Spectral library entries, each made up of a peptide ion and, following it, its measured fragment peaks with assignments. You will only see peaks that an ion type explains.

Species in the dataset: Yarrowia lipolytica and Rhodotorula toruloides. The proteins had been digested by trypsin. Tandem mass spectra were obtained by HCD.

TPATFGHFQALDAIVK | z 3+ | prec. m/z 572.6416
110.071 4 H immonium
120.080 10 F immonium
129.101 5 y1-H2O
130.086 5 y1-NH3
141.101 5 int PA-CO
147.112 11 y1
169.096 5 int PA
171.112 18 a2
199.107 14 b2
246.180 11 y2
270.143 7 b3
371.192 4 b4
430.303 8 y4
538.959 100 y15^3
566.633 22 parent-H2O^3
599.830 8 y11^2
643.811 10 b12^2
658.414 6 y6
673.367 22 y12^2
679.331 8 b13^2
723.891 45 y13^2
729.449 13 y7
750.401 7 y14-H2O^2
759.409 75 y14^2
807.935 21 y15^2
857.507 9 y8
1004.573 9 y9
1357.663 5 b13
Reliability: confident